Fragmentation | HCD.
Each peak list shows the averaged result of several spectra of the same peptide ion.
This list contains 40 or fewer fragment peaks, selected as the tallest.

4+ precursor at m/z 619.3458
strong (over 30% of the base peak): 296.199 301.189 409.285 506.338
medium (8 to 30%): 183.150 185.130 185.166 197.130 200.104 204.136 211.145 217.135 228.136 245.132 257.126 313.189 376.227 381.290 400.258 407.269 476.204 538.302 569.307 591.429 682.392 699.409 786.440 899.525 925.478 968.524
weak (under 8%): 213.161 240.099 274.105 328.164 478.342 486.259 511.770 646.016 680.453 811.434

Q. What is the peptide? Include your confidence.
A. AIQQQIENPLAQQILSGELVPGK
Probability correct: 0.99

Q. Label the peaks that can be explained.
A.
| m/z | ion |
|---|---|
| 301.189 | y3 |
| 786.440 | y8 |
| 569.307 | b5 |
| 899.525 | y9 |
| 925.478 | b8 |
| 204.136 | y2 |
| 682.392 | b6 |
| 699.409 | y7 |
| 538.302 | int PLAQQ |
| 313.189 | b3 |
| 185.130 | b2 |
| 400.258 | y4 |
| 274.105 | int SGE |
| 328.164 | int AQQ |
| 811.434 | b7 |

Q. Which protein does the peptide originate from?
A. Chaperone protein ClpB (clpB, P63284), residues 820 to 842.

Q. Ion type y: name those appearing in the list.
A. y2, y3, y4, y7, y8 and y9.

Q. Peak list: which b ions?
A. b2, b3, b5, b6, b7 and b8.